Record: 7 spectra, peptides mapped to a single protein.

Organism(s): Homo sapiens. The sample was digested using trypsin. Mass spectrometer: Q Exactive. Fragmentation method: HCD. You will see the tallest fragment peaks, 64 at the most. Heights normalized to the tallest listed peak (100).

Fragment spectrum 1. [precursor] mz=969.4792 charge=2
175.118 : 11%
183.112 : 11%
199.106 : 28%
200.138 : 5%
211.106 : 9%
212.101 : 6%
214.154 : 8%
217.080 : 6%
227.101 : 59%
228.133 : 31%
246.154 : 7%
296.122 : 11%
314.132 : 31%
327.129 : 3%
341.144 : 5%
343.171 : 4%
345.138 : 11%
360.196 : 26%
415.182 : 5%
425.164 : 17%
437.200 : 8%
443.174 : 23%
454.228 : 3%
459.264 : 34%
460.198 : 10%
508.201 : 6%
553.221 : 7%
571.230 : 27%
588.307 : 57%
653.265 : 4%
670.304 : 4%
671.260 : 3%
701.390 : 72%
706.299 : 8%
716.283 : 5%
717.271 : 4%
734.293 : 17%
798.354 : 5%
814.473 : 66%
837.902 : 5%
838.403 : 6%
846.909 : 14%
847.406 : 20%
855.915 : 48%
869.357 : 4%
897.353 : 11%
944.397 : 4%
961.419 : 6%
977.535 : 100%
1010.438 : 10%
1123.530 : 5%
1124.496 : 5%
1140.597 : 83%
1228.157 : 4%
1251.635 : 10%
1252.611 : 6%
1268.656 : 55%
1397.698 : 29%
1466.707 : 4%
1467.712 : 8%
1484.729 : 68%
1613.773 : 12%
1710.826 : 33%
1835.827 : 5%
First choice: LNPESEQYYIIEVNAR
Reliability: 0.99
Ions assigned: 977.535 is y8, 1140.597 is y9, 701.390 is y6, 1484.729 is y12, 814.473 is y7, 227.101 is int. PE, 588.307 is y5, 1268.656 is y10, 855.915 is y14^2, 459.264 is y4, 1710.826 is y14, 314.132 is int. PES, 228.133 is b2, 1397.698 is y11, 199.106 is int. PE-CO, 571.230 is int. PESEQ, 360.196 is y3, 443.174 is int. PESE, 847.406 is y14-NH3^2, 734.293 is int. PESEQY, 846.909 is y14-H2O^2, 1613.773 is y13, 296.122 is int. PES-H2O, 345.138 is int. SEQ, 175.118 is y1, 1251.635 is y10-NH3, 211.106 is b2-NH3, 1467.712 is y12-NH3, 437.200 is b4-NH3, 246.154 is y2, 212.101 is int. NP, 217.080 is int. ES, 961.419 is b8, 508.201 is int. SEQY, 341.144 is int. NPE, 200.138 is a2, 798.354 is b7, 343.171 is y3-NH3, 944.397 is b8-NH3, 1466.707 is y12-H2O, 670.304 is b6, 327.129 is int. YY, 454.228 is b4

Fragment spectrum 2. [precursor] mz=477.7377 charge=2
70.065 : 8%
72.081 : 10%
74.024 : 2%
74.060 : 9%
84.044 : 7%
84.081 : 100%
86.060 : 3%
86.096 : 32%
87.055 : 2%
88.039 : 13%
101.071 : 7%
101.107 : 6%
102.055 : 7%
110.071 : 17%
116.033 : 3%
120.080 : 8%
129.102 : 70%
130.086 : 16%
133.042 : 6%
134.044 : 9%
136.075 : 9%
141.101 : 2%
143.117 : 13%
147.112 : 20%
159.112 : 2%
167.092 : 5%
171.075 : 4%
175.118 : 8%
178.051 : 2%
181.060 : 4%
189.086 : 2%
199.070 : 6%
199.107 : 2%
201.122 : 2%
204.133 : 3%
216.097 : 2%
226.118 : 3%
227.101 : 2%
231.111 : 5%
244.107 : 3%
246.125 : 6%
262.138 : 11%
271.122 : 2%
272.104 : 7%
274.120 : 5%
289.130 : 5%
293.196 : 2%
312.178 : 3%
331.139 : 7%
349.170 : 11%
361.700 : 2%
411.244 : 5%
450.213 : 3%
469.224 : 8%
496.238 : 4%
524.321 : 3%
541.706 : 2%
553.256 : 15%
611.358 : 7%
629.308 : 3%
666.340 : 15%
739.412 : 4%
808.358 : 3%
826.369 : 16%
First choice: KC[Carbamidomethyl]LGFSDK
Reliability: 0.99
Ions assigned: 84.081 is K-NH3 immonium, 129.102 is y1-H2O, 86.096 is L/I immonium, 147.112 is y1, 130.086 is y1-NH3, 826.369 is y7, 666.340 is y6, 553.256 is y5, 88.039 is D immonium, 349.170 is y3, 262.138 is y2, 120.080 is F immonium, 469.224 is precursor-NH3^2, 272.104 is b2-NH3, 331.139 is int. C[Carbamidomethyl]LG, 133.042 is C(cam) immonium, 101.107 is a1, 289.130 is b2, 496.238 is y4, 808.358 is b7, 271.122 is b2-H2O

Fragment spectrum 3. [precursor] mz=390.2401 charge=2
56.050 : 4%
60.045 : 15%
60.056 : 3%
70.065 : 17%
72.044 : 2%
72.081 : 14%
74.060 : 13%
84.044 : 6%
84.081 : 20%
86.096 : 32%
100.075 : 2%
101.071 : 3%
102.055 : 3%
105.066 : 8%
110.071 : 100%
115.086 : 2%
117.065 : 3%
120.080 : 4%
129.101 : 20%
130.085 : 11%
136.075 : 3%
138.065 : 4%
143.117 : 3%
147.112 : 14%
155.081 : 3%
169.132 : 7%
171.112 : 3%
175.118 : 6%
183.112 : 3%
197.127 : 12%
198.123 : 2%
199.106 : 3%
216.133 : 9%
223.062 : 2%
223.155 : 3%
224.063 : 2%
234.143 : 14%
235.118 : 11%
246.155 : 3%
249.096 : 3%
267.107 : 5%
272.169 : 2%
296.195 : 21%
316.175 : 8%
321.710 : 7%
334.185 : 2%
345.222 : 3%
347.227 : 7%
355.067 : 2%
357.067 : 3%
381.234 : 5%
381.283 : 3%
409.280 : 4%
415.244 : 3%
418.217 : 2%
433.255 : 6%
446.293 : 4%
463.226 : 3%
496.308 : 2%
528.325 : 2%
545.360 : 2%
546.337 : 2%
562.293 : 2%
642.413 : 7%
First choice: HPVVISK
Reliability: 0.99
Ions assigned: 110.071 is H immonium, 86.096 is L/I immonium, 296.195 is int. PVV, 84.081 is K-NH3 immonium, 129.101 is y1-H2O, 70.065 is P immonium, 60.045 is S immonium, 234.143 is y2, 72.081 is V immonium, 147.112 is y1, 197.127 is int. PV, 130.085 is y1-NH3, 235.118 is b2, 216.133 is y2-H2O, 316.175 is b3-H2O, 347.227 is y3, 169.132 is int. PV-CO, 321.710 is y6^2, 642.413 is y6, 433.255 is b4, 381.234 is precursor-H2O^2, 446.293 is y4, 409.280 is int. PVVI, 415.244 is b4-H2O, 334.185 is b3, 528.325 is b5-H2O, 496.308 is int. PVVIS, 546.337 is b5, 545.360 is y5

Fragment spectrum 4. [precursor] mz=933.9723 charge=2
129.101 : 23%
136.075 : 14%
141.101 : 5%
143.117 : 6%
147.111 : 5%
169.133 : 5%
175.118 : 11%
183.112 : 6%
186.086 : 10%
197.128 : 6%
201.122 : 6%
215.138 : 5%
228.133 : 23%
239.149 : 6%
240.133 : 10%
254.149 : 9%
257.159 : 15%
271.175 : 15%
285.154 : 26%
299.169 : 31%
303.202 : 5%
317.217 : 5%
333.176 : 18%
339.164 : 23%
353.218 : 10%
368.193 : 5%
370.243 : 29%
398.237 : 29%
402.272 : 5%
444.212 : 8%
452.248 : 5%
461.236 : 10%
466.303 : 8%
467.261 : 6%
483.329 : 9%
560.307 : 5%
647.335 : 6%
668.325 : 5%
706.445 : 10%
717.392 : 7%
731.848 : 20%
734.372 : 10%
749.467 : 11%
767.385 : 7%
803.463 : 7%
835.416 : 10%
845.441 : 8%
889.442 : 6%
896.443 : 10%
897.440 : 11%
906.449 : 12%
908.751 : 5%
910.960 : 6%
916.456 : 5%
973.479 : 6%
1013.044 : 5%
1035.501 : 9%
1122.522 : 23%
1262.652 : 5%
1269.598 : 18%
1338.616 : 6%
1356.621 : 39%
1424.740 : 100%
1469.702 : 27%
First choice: LGGAVLSFSEATSSVQKGE
Reliability: 0.99
Ions assigned: 1356.621 is y13, 299.169 is b4, 398.237 is b5, 370.243 is a5, 1469.702 is y14, 285.154 is int. GGAV, 228.133 is b3, 1122.522 is y11, 333.176 is y3, 1269.598 is y12, 271.175 is a4, 906.449 is y9, 186.086 is int. GGA, 461.236 is y4, 835.416 is y8, 734.372 is y7, 1035.501 is y10, 444.212 is y4-NH3, 143.117 is a2, 889.442 is y9-NH3, 1338.616 is y13-H2O, 647.335 is y6, 560.307 is y5

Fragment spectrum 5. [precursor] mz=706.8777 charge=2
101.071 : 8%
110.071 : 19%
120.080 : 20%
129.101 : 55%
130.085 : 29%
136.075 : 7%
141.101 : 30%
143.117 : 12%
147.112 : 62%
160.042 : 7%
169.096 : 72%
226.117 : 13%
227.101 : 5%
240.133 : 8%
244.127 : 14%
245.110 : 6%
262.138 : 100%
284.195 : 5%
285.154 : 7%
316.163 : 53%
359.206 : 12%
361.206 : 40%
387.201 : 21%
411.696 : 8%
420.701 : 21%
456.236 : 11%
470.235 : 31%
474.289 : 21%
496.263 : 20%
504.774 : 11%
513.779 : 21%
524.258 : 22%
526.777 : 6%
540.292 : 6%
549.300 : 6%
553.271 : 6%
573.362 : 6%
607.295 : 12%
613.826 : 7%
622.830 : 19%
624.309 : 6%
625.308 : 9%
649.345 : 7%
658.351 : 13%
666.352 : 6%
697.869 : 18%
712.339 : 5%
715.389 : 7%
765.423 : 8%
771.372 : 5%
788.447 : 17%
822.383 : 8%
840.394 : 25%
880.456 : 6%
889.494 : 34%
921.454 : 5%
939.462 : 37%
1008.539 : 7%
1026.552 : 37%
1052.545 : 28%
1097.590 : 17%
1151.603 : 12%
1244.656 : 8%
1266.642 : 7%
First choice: PAFAHTSQVLVDK
Reliability: 0.99
Ions assigned: 262.138 is y2, 169.096 is b2, 147.112 is y1, 129.101 is y1-H2O, 316.163 is b3, 361.206 is y3, 939.462 is b9, 1026.552 is y9, 889.494 is y8, 470.235 is b9^2, 141.101 is a2, 130.085 is y1-NH3, 1052.545 is b10, 840.394 is b8, 524.258 is b5, 420.701 is b8^2, 474.289 is y4, 387.201 is b4, 513.779 is y9^2, 120.080 is F immonium, 496.263 is a5, 110.071 is H immonium, 622.830 is y11^2, 697.869 is precursor-H2O^2, 788.447 is y7, 1097.590 is y10, 244.127 is y2-H2O, 658.351 is y12^2, 607.295 is b6-H2O, 359.206 is a4, 504.774 is y9-H2O^2, 625.308 is b6, 1244.656 is y11, 411.696 is b8-H2O^2, 822.383 is b8-H2O, 101.071 is Q immonium, 649.345 is y12-H2O^2, 1266.642 is b12, 613.826 is y11-H2O^2, 1008.539 is y9-H2O, 573.362 is y5, 245.110 is y2-NH3, 549.300 is y10^2, 526.777 is b10^2, 540.292 is y10-H2O^2, 921.454 is b9-H2O, 712.339 is b7

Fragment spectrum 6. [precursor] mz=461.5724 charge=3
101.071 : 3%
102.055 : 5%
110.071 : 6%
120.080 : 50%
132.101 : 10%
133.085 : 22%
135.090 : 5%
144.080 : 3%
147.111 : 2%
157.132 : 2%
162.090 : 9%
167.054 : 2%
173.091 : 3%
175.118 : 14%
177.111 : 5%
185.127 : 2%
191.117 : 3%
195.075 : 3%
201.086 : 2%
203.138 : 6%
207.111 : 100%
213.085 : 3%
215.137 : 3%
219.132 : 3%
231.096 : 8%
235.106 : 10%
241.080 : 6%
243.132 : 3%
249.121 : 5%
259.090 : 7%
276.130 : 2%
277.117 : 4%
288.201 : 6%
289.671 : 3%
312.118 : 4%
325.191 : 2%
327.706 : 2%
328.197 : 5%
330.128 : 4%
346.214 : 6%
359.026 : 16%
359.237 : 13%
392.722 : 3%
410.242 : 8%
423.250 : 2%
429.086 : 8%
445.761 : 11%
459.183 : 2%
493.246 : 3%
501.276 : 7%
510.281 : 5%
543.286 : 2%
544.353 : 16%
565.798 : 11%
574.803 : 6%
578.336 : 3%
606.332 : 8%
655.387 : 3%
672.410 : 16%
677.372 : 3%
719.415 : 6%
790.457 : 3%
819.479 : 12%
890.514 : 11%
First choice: SFEEAFQK[Carbamidomethyl]ALR
Reliability: 0.90
Ions assigned: 207.111 is a2, 120.080 is F immonium, 544.353 is y4, 672.410 is y5, 175.118 is y1, 359.237 is y3, 819.479 is y6, 890.514 is y7, 445.761 is y7^2, 565.798 is y9-H2O^2, 235.106 is b2, 231.096 is int. EE-CO, 410.242 is y6^2, 259.090 is int. EE, 501.276 is y8-H2O^2, 241.080 is int. EE-H2O, 288.201 is y2, 574.803 is y9^2, 510.281 is y8^2, 249.121 is int. FE-CO, 328.197 is y5-NH3^2, 102.055 is E immonium, 312.118 is int. EEA-H2O, 330.128 is int. EEA, 277.117 is int. FE, 655.387 is y5-NH3, 101.071 is Q immonium, 173.091 is int. EA-CO, 201.086 is int. EA, 185.127 is int. AL, 157.132 is int. AL-CO, 276.130 is int. FQ

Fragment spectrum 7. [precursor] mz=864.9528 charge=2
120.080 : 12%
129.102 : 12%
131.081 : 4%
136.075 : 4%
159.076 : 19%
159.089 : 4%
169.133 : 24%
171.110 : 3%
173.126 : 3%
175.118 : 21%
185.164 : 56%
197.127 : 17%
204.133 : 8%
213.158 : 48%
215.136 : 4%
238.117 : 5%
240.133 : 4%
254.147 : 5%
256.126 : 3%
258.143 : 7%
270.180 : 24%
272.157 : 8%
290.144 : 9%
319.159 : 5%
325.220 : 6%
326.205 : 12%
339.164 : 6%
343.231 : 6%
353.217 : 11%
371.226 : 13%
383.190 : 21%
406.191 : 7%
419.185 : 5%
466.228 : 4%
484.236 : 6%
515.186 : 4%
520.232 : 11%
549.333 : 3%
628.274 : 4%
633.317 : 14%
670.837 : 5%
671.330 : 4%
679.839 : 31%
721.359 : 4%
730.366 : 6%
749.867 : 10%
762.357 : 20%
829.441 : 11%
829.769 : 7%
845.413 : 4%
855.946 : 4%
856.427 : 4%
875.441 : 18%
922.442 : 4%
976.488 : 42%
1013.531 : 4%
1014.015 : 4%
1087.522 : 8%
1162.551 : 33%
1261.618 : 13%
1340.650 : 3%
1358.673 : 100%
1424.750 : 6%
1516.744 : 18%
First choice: VLGTPVE[Carbamidomethyl]TIELTEDR
Reliability: 0.90
Ions assigned: 1358.673 is y11, 185.164 is a2, 213.158 is b2, 976.488 is y8, 1162.551 is y9, 679.839 is y11^2, 169.133 is int. PV-CO, 270.180 is b3, 175.118 is y1, 383.190 is int. PVE[Carbamidomethyl], 762.357 is y6, 159.076 is int. GT, 875.441 is y7, 1516.744 is y13, 197.127 is int. PV, 633.317 is y5, 1261.618 is y10, 371.226 is b4, 520.232 is y4, 353.217 is b4-H2O, 749.867 is y13-H2O^2, 290.144 is y2, 272.157 is int. LGT, 484.236 is int. TPVE[Carbamidomethyl], 730.366 is y12^2, 343.231 is a4, 254.147 is int. LGT-H2O, 670.837 is y11-H2O^2, 238.117 is int. GTP-H2O, 419.185 is y3, 131.081 is int. GT-CO, 721.359 is y12-H2O^2, 855.946 is precursor-H2O^2, 856.427 is precursor-NH3^2, 215.136 is int. TI, 671.330 is y11-NH3^2, 549.333 is b6-H2O, 1340.650 is y11-H2O, 256.126 is int. GTP, 171.110 is int. LG

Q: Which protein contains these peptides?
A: Multifunctional protein CAD (CAD, P27708).